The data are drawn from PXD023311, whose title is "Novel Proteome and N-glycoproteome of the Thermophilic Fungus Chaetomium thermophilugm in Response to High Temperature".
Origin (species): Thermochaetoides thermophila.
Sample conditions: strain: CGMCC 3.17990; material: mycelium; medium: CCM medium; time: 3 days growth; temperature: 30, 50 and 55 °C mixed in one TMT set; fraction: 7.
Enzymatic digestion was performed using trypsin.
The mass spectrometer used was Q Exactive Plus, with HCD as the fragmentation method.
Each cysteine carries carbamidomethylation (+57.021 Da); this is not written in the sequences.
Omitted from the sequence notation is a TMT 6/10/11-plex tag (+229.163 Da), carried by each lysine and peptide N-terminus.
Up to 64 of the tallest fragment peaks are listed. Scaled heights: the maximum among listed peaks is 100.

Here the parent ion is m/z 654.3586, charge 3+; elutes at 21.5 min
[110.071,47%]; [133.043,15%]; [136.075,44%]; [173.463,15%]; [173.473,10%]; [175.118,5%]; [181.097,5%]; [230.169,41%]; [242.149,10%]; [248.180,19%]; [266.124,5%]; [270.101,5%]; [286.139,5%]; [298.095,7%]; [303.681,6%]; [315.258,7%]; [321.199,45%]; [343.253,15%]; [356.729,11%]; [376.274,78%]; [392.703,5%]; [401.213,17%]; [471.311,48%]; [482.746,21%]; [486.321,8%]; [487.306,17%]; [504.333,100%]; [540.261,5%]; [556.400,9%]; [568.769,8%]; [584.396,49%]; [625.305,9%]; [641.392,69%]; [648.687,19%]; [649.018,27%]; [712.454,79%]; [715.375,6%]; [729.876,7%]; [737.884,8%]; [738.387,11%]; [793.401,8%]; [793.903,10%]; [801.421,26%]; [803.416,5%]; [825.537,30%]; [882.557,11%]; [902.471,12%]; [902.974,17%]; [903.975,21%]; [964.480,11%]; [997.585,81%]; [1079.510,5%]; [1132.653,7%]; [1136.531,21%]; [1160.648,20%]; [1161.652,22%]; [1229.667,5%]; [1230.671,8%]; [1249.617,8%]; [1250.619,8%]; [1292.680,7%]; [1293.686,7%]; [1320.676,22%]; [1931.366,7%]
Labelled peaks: imm H = 110.071; imm C(cam) = 133.043; imm Y = 136.075; tag ion = 230.169; internal QI = 242.149; internal HQ = 266.124; internal CH-CO = 270.101; internal IGD = 286.139; internal CH = 298.095; a1 = 315.258; y3++ = 321.199; b1 = 343.253; y1 = 376.274; y4-NH3++ = 392.703; y4++ = 401.213; b2 = 471.311; y5++ = 482.746; y2-H2O = 486.321; y2-NH3 = 487.306; y2 = 504.333; y6++ = 540.261; a3 = 556.400; y7++ = 568.769; b3 = 584.396; y8++ = 625.305; y3 = 641.392; precursor-NH3+++ = 648.687; precursor-NH3+++ isotope = 649.018; b4 = 712.454; b11++ = 793.401; b11++ isotope = 793.903; y4 = 801.421; b5 = 825.537; b6 = 882.557; y5 = 964.480; b7 = 997.585; y6 = 1079.510; a8 = 1132.653; y7 = 1136.531; b8 = 1160.648; b8 isotope = 1161.652; y8 = 1249.617; y8 isotope = 1250.619; a9 = 1292.680; a9 isotope = 1293.686; b9 = 1320.676
Likeliest peptide: LQIQIGDYCHQK (very strong)
Modified residues: only the fixed ones; Formula: C81[13C]8H143N21[15N]2O24S; Precursor error: -3.4 ppm; Intensity explained: 86%; Bond coverage: 11 of 11; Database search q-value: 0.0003; Protein: peptidylprolyl isomerase (CTHT_0030680, G0S447); Residues: 297-308; Organism: Chaetomium thermophilum; Observed mass: 1960.054 Da